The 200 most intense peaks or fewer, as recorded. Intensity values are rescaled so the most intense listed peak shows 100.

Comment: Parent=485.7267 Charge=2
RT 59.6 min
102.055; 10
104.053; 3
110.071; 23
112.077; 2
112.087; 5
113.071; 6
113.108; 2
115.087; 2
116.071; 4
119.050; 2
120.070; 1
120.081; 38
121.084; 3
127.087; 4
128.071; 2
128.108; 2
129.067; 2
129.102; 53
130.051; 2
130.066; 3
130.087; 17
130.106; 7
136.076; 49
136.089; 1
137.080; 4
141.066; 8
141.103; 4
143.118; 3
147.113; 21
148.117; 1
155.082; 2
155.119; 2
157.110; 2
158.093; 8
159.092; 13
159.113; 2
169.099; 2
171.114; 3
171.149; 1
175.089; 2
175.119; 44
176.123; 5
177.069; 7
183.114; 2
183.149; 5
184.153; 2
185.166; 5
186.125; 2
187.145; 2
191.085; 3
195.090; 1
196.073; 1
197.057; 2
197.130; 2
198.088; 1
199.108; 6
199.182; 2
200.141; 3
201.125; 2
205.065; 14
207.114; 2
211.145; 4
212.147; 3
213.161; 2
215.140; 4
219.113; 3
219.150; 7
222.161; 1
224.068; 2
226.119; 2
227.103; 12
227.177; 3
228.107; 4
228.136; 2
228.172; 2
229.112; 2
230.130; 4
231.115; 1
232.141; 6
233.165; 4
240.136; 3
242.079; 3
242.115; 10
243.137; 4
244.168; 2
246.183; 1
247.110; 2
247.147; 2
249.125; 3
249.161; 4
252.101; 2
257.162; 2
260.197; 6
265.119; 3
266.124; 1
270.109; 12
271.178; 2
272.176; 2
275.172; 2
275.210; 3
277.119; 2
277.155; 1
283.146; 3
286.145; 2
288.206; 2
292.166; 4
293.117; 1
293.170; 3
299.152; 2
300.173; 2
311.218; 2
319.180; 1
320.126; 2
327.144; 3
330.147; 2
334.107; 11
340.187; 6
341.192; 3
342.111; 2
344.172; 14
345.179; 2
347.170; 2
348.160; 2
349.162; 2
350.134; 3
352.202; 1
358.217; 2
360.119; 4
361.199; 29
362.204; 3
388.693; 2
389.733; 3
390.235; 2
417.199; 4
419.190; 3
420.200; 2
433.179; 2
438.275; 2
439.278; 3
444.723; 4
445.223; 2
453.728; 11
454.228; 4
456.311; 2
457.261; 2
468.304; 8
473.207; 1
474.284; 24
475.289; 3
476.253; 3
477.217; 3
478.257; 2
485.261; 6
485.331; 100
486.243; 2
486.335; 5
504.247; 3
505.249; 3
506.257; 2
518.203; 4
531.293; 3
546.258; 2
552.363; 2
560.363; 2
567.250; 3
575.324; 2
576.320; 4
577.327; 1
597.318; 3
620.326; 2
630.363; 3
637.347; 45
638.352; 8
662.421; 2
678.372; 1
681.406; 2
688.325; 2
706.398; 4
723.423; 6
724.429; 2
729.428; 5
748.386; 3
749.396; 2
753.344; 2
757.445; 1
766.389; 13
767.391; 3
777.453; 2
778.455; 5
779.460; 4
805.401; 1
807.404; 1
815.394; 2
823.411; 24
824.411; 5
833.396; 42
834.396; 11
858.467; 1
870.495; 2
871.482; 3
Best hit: M[Oxidation]GEYIWR (confident)
Chemical formula: C44H63N11O12S; Calculated mass: 969.4378 Da; Error: +1.0 ppm; Bonds covered: 6 of 6; Precursor neutral mass: 969.439 Da; Stretches of unproven order: none
Matched peaks:
- 175.119: y1
- 361.199: y2
- 474.284: y3
- 637.347: y4
- 319.180: y4++
- 766.389: y5
- 823.411: y6
- 205.065: b2
- 334.107: b3
- 157.110: y1-H2O
- 158.093: y1-NH3
- 344.172: y2-NH3
- 457.261: y3-NH3
- 620.326: y4-NH3
- 748.386: y5-H2O
- 805.401: y6-H2O
- 141.066: b2-CH4SO
- 270.109: b3-CH4SO
- 546.258: b5-CH4SO
- 177.069: a2
- 453.728: parent-CH4SO++
- 477.217: parent-NH3++
- 350.134: GEY internal
- 102.055: imm(E)
- 104.053: imm(M)
- 112.087: imm(R-NH3)
- 136.076: imm(Y)
- 159.092: imm(W)
- 137.080: imm(Y) M+1
- 176.123: y1 M+1
- 362.204: y2 M+1
- 454.228: parent-CH4SO++ M+1
- 475.289: y3 M+1
- 638.352: y4 M+1
- 749.396: y5-H2O M+1
- 767.391: y5 M+1
- 824.411: y6 M+1

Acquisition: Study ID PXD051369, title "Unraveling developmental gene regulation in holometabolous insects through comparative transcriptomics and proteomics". The sample under study is from Bombyx mori. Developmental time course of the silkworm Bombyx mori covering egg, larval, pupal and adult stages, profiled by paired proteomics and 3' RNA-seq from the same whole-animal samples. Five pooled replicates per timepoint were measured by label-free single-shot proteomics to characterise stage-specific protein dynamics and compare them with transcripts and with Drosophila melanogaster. Sample details: material: whole animal; time: pupa, day 3 post-pupation; stage: pupa. Protease for the digest: trypsin. The mass spectrometer used was Orbitrap Exploris 480, with HCD as the fragmentation method.